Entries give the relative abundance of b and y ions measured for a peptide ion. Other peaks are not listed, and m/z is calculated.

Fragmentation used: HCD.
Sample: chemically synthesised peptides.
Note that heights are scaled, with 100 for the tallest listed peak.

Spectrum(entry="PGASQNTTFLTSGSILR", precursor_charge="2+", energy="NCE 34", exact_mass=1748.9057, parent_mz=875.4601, peakList=[(155.081, 100, "b2"), (175.119, 84, "y1"), (226.119, 22, "b3"), (288.203, 16, "y2"), (441.209, 12, "b5"), (1017.500, 31, "b10"), (1118.548, 33, "b11"), (1205.580, 44, "b12"), (1262.601, 98, "b13")])

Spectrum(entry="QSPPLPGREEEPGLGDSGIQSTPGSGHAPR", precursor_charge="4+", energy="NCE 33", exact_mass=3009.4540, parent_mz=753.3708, peakList=[(175.119, 16, "y1"), (216.098, 13, "b2"), (272.172, 14, "y2"), (313.151, 19, "b3"), (343.209, 6, "y3"), (389.701, 25, "y8^2"), (681.343, 13, "y7"), (778.395, 100, "y8"), (879.443, 11, "y9"), (902.429, 6, "b18^2"), (966.475, 64, "y10"), (1094.534, 14, "y11"), (1351.671, 7, "y14")])

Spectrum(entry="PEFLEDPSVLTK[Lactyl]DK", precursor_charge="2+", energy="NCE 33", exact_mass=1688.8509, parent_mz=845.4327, peakList=[(147.113, 5, "y1"), (227.103, 100, "b2"), (262.140, 8, "y2"), (374.171, 69, "b3"), (462.256, 23, "y3"), (480.274, 5, "y8^2"), (487.255, 11, "b4"), (563.304, 31, "y4"), (616.298, 10, "b5"), (676.388, 25, "y5"), (731.325, 18, "b6"), (775.456, 8, "y6"), (862.488, 5, "y7"), (959.541, 98, "y8"), (1014.478, 2, "b9"), (1074.568, 31, "y9"), (1203.610, 27, "y10"), (1316.694, 14, "y11"), (1463.763, 18, "y12"), (1592.805, 3, "y13")])

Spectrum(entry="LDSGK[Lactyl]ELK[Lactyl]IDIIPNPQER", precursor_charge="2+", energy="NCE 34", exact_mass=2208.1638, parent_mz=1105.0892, peakList=[(175.119, 58, "y1"), (529.273, 25, "y4"), (702.330, 11, "b6"), (740.369, 100, "y6"), (853.453, 19, "y7"), (966.537, 12, "y8"), (1081.564, 38, "y9"), (1194.648, 20, "y10"), (1394.764, 20, "y11")])

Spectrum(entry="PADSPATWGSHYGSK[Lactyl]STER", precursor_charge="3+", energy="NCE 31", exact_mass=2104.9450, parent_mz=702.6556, peakList=[(169.097, 65, "b2"), (175.119, 100, "y1"), (284.124, 79, "b3"), (304.162, 10, "y2"), (371.156, 54, "b4"), (468.209, 1, "b5"), (492.241, 16, "y4"), (539.246, 2, "b6"), (568.770, 3, "y9^2"), (612.286, 5, "y10^2"), (635.778, 8, "b12^2"), (640.797, 12, "y11^2"), (664.289, 2, "b13^2"), (733.837, 32, "y12^2"), (779.389, 9, "y6"), (784.360, 36, "y13^2"), (819.879, 12, "y14^2"), (826.373, 2, "b8"), (836.411, 77, "y7"), (868.405, 78, "y15^2"), (911.921, 16, "y16^2"), (966.424, 10, "b18^2"), (969.435, 91, "y17^2"), (970.427, 20, "b10"), (999.474, 51, "y8"), (1004.953, 50, "y18^2"), (1136.533, 6, "y9"), (1223.565, 20, "y10"), (1280.587, 29, "y11"), (1466.666, 7, "y12"), (1567.714, 2, "y13")])

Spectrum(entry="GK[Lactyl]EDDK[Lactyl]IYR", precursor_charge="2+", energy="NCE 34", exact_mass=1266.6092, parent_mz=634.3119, peakList=[(175.119, 60, "y1"), (258.145, 56, "b2"), (338.182, 26, "y2"), (451.266, 15, "y3"), (651.382, 20, "y4"), (766.409, 18, "y5"), (881.436, 52, "y6"), (1010.479, 100, "y7")])

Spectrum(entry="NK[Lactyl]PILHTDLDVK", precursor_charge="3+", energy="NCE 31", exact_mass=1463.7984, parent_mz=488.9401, peakList=[(147.113, 100, "y1"), (246.181, 95, "y2"), (315.166, 68, "b2"), (345.687, 1, "y6^2"), (361.208, 2, "y3"), (388.227, 1, "b6^2"), (412.219, 4, "b3"), (414.217, 17, "y7^2"), (438.751, 2, "b7^2"), (470.759, 15, "y8^2"), (474.292, 15, "y4"), (525.303, 4, "b4"), (527.301, 8, "y9^2"), (575.827, 43, "y10^2"), (589.319, 8, "y5"), (638.387, 2, "b5"), (675.885, 3, "y11^2"), (690.367, 15, "y6"), (827.426, 20, "y7"), (940.510, 30, "y8"), (1053.594, 2, "y9"), (1150.647, 1, "y10")])

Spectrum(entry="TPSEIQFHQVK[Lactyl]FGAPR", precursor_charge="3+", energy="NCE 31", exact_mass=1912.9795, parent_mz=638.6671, peakList=[(175.119, 33, "y1"), (199.108, 75, "b2"), (272.172, 23, "y2"), (274.153, 6, "y5^2"), (286.140, 15, "b3"), (343.209, 13, "y3"), (374.211, 12, "y6^2"), (400.230, 53, "y4"), (415.182, 21, "b4"), (423.745, 3, "y7^2"), (487.775, 12, "y8^2"), (534.759, 13, "b9^2"), (547.299, 49, "y5"), (556.304, 42, "y9^2"), (584.293, 11, "b10^2"), (629.838, 37, "y10^2"), (656.325, 3, "b6"), (684.351, 9, "b11^2"), (693.867, 9, "y11^2"), (747.415, 58, "y6"), (750.410, 65, "y12^2"), (803.393, 3, "b7"), (814.931, 14, "y13^2"), (846.483, 78, "y7"), (858.447, 100, "y14^2"), (906.973, 19, "y15^2"), (940.452, 4, "b8"), (974.542, 59, "y8"), (1111.601, 29, "y9"), (1167.579, 4, "b10"), (1258.669, 15, "y10"), (1386.728, 3, "y11"), (1499.812, 1, "y12")])

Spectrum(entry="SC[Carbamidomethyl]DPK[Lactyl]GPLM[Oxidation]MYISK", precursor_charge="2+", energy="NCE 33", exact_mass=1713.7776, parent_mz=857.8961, peakList=[(147.113, 24, "y1"), (234.145, 54, "y2"), (347.229, 20, "y3"), (499.756, 3, "y8^2"), (510.292, 21, "y4"), (628.325, 8, "y10^2"), (641.333, 12, "y5"), (676.851, 68, "y11^2"), (717.287, 9, "b6"), (788.368, 11, "y6"), (998.505, 28, "y8"), (1055.526, 100, "y9"), (1255.642, 17, "y10"), (1352.695, 44, "y11"), (1467.722, 11, "y12")])

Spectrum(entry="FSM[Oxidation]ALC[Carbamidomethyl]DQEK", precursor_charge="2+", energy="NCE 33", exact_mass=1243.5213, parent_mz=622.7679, peakList=[(147.113, 70, "y1"), (235.108, 70, "b2"), (276.155, 40, "y2"), (382.143, 67, "b3"), (404.214, 68, "y3"), (453.180, 42, "b4"), (505.718, 8, "y8^2"), (519.241, 100, "y4"), (566.264, 14, "b5")])

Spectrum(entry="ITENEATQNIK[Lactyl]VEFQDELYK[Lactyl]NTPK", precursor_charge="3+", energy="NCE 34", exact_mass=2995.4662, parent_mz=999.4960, peakList=[(147.113, 17, "y1"), (215.139, 9, "b2"), (244.166, 100, "y2"), (345.213, 19, "y3"), (459.256, 32, "y4"), (658.304, 8, "b6"), (659.372, 10, "y5"), (1114.537, 17, "b10"), (1119.568, 21, "y17^2"), (1326.637, 8, "b21^2"), (1377.161, 9, "b22^2")])

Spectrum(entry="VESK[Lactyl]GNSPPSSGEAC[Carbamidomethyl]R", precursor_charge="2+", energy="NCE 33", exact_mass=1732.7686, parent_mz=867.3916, peakList=[(175.119, 30, "y1"), (229.118, 90, "b2"), (316.150, 20, "b3"), (516.266, 13, "b4"), (573.288, 12, "b5"), (592.251, 19, "y5"), (687.331, 12, "b6"), (774.363, 33, "b7"), (871.416, 6, "b8"), (1218.517, 100, "y12")])

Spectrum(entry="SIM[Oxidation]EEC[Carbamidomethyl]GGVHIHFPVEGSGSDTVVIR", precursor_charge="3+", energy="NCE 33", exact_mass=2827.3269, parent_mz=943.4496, peakList=[(175.119, 23, "y1"), (201.123, 19, "b2"), (288.203, 4, "y2"), (348.159, 16, "b3"), (387.271, 9, "y3"), (395.227, 18, "y7^2"), (477.201, 5, "b4"), (486.340, 2, "y4"), (587.388, 25, "y5"), (606.244, 2, "b5"), (658.346, 14, "y13^2"), (702.414, 4, "y6"), (731.880, 6, "y14^2"), (789.446, 4, "y7"), (800.410, 5, "y15^2"), (846.468, 15, "y8"), (856.952, 2, "y16^2"), (919.914, 4, "b16^2"), (925.481, 15, "y17^2"), (933.500, 11, "y9"), (990.521, 46, "y10"), (1003.526, 2, "y19^2"), (1032.037, 10, "y20^2"), (1119.564, 41, "y11"), (1218.632, 12, "y12"), (1315.685, 100, "y13"), (1462.754, 19, "y14"), (1599.812, 16, "y15"), (1712.897, 5, "y16")])

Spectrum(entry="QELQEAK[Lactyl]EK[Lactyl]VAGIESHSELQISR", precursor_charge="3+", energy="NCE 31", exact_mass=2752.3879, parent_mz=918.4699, peakList=[(175.119, 48, "y1"), (258.108, 100, "b2"), (262.151, 25, "y2"), (371.193, 96, "b3"), (375.235, 22, "y3"), (485.259, 7, "y8^2"), (499.251, 24, "b4"), (503.294, 29, "y4"), (528.775, 9, "y9^2"), (593.297, 17, "y10^2"), (614.806, 3, "b9^2"), (616.378, 26, "y5"), (628.294, 20, "b5"), (649.839, 6, "y11^2"), (678.349, 33, "y12^2"), (699.331, 4, "b6"), (713.868, 53, "y13^2"), (728.370, 1, "b12^2"), (745.420, 19, "y6"), (763.402, 22, "y14^2"), (832.452, 47, "y7"), (863.460, 35, "y15^2"), (899.447, 3, "b7"), (927.981, 19, "y16^2"), (969.511, 32, "y8"), (1004.995, 1, "b17^2"), (1028.039, 17, "y17^2"), (1056.543, 36, "y9"), (1063.558, 45, "y18^2"), (1128.079, 25, "y19^2"), (1185.586, 46, "y10"), (1192.109, 9, "y20^2"), (1228.606, 9, "b9"), (1248.651, 15, "y21^2"), (1298.670, 9, "y11"), (1355.691, 40, "y12"), (1426.729, 47, "y13"), (1525.797, 16, "y14"), (1725.913, 5, "y15"), (1854.956, 3, "y16")])